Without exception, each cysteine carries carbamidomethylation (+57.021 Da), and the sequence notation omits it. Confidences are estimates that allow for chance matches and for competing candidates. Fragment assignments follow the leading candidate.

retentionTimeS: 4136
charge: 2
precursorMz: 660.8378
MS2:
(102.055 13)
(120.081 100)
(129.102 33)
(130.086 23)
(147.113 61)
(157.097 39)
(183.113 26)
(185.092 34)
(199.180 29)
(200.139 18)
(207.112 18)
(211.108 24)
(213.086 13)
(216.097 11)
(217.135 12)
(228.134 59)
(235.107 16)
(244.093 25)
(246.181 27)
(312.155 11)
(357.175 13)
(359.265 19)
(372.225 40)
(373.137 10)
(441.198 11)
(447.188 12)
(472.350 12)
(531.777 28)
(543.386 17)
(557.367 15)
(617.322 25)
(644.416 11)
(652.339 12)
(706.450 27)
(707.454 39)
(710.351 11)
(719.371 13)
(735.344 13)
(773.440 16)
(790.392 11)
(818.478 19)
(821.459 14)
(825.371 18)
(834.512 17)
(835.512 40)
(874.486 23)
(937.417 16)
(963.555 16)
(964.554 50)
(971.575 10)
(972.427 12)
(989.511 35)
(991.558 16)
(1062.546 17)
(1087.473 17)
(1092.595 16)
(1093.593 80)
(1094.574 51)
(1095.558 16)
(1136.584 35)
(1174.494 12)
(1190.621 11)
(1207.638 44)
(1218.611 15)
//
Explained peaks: 102.06 imm. E, 120.08 imm. F, 129.10 y1-H2O, 130.09 y1-NH3, 147.11 y1, 157.10 a2, 185.09 b2, 447.19 b4, 557.37 y5, 617.32 y11^2+, 773.44 y7, 874.49 y8, 989.51 y9, 1136.58 y10
Top candidate: SPFDTESPVTLK (confidence 0.99)
Molecular formula: C59H93N13O21
Calculated mass: 1319.6609 Da
Precursor mass error: +0.1 ppm
Intensity explained: 30%
Backbone bonds with an ion: 7 of 11
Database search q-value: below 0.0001
Precursor neutral mass: 1319.661 Da
Order not fixed by the main ion series: E6-S7, P8-L11
Apparently also in the isolation window: INEEQYALLVK, 2+, precursor 660.36. Ions: 228.13 b2, 246.18 y2, 357.18 b3, 359.27 y3, 472.35 y4, 543.39 y5, 706.45 y6, 834.51 y7, 963.56 y8, 1092.60 y9

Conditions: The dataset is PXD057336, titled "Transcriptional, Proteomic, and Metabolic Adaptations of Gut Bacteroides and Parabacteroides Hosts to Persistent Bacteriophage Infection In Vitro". Digestion was done with trypsin. The instrument was Orbitrap Exploris 480, and the fragmentation method was HCD.